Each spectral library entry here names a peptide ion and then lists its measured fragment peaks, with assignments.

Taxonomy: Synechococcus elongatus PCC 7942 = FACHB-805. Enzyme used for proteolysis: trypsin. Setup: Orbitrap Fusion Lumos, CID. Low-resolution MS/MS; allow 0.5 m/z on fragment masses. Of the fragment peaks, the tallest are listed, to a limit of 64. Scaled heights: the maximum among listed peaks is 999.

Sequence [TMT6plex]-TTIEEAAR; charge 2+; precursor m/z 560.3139
175.03 198
229.18 109 y2-NH3
230.19 192
276.20 280
300.17 70 y3-NH3
301.22 58
317.26 625 y3
318.26 132
331.20 148 b1
402.51 131
428.28 94 y4-H2O
430.29 90
432.32 131 b2
437.84 66
446.34 786 y4
447.36 168 y4 M+1
448.45 63
501.27 76
517.25 61
527.44 66 b3-H2O
529.44 139
530.48 78
538.26 521
539.06 351
539.92 132
540.68 77
541.51 92
542.42 151
543.44 208
544.51 86
545.41 321 b3
546.43 100 b3 M+1
551.18 868 p-H2O²⁺
551.90 536
575.38 118 y5
646.51 75 a4
673.51 70
674.48 829 b4
675.49 213 b4 M+1
676.48 93
688.55 134 y6
715.66 76
775.43 118
789.50 294 y7
790.60 106 y7 M+1
802.60 71
803.49 999 b5
804.49 381 b5 M+1
844.53 252
845.52 116
874.55 389 b6
875.47 110 b6 M+1
890.54 214
891.58 125
944.65 104
945.62 403 b7
946.63 182 b7 M+1
947.54 57
961.59 402
962.61 514
963.60 308
964.58 274
965.66 258
966.68 101
Conf.: 0.99

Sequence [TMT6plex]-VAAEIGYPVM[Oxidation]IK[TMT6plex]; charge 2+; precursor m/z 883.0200
329.20 23 b1
376.31 29 y1
400.26 20
471.35 27
489.30 16 y2
572.36 32 a4
600.33 98 b4
601.41 19 b4 M+1
636.42 15 y3
667.73 13
713.42 109 b5
714.44 19 b5 M+1
768.51 71
769.45 61
770.44 100 b6
771.44 24 b6 M+1
818.29 10
832.52 105 y5
833.58 42 y5 M+1
838.49 12
841.80 11
842.65 18
850.30 173
851.22 999
852.02 195
853.00 14
854.38 21
855.47 16
861.12 11
864.36 16
865.35 27
873.26 18
874.14 38 p-H2O²⁺
905.57 27 a7
906.60 14
931.63 13
932.80 13
933.53 127 b7
934.49 57 b7 M+1
935.50 14
988.62 46
989.63 18
995.56 25 y6
996.51 11 y6 M+1
1052.55 64 y7
1053.64 35 y7 M+1
1101.59 23 a9
1102.67 12
1129.67 17 b9
1165.58 24 y8
1166.62 19 y8 M+1
1365.78 12
1389.80 14
1436.82 15
1437.82 15
1607.53 18
1608.89 21
1609.91 13
Conf.: 0.99